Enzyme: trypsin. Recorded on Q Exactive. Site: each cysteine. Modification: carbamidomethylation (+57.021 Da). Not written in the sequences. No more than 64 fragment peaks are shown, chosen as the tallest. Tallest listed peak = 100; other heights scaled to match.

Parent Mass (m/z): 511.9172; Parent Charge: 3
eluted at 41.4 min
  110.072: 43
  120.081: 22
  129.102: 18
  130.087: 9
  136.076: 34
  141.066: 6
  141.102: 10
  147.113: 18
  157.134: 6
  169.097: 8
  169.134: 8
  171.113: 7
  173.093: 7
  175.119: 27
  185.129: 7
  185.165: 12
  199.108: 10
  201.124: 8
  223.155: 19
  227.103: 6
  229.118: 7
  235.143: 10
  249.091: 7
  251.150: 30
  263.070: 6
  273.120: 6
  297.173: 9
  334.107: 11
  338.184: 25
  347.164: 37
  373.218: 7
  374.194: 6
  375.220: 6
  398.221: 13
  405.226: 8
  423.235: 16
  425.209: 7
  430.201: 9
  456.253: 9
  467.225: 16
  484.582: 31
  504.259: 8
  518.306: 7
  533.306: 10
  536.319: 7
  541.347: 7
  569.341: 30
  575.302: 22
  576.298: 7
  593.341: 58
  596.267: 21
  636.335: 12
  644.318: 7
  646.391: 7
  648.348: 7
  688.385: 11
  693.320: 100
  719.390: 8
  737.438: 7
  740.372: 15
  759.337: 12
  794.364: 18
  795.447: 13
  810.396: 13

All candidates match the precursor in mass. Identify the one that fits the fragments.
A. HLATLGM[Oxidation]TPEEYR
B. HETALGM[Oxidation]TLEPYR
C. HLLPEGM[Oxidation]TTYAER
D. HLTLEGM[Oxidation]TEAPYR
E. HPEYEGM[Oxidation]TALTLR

A (HLATLGM[Oxidation]TPEEYR). b and y ions that find a matching peak: 13 for A, 2 for B, 2 for C, 3 for D and 2 for E.

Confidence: 0.99
Fragment annotation:
110.072: imm(H)
136.076: imm(Y)
157.134: internal-LA-CO
171.113: internal-LG
173.093: internal-AT
175.119: y1
185.129: internal-LA
199.108: internal-TP
223.155: a2
227.103: internal-PE
249.091: internal-M[Oxidation]T
251.150: b2
297.173: b6^2
338.184: y2
347.164: y5^2
405.226: b4-H2O
423.235: b4
467.225: y3
518.306: b5-H2O
536.319: b5
593.341: b6
596.267: y4
693.320: y5
740.372: b7
794.364: y6